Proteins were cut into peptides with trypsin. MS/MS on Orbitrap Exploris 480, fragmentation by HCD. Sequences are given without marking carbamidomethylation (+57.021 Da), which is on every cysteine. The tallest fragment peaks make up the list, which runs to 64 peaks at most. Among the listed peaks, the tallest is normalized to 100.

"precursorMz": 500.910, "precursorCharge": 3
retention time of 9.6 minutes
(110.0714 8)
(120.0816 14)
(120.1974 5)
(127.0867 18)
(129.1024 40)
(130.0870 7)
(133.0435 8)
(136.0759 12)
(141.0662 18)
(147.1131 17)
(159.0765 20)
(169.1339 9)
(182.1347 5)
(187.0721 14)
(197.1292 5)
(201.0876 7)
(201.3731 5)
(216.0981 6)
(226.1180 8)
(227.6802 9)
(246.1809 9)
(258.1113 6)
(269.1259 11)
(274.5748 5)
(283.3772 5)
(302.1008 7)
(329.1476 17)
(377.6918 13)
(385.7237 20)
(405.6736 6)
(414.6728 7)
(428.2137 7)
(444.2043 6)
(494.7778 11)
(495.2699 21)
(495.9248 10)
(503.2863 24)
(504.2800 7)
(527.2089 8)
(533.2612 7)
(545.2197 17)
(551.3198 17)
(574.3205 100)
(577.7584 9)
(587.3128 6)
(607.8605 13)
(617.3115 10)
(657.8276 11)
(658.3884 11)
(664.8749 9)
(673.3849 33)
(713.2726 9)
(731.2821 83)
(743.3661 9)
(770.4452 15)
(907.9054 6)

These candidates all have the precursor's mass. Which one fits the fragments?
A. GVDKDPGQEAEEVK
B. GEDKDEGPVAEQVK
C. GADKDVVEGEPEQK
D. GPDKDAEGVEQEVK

(B)
b and y ions that find a matching peak: 2 for A, 13 for B, 1 for C and 3 for D.

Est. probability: 99%
Ion assignments:
- y1-H2O, 129.1024
- y1-NH3, 130.0870
- y1, 147.1131
- a2, 159.0765
- int. PV-CO, 169.1339
- b2, 187.0721
- int. PV, 197.1292
- int. AE, 201.0876
- y2, 246.1809
- int. EQ, 258.1113
- b3, 302.1008
- int. AEQ, 329.1476
- y7++, 385.7237
- b8-H2O++, 405.6736
- b8++, 414.6728
- int. VAEQ, 428.2137
- y4, 503.2863
- b5-H2O, 527.2089
- b5, 545.2197
- y5, 574.3205
- y12++, 657.8276
- y6, 673.3849
- b7-H2O, 713.2726
- b7, 731.2821
- y7, 770.4452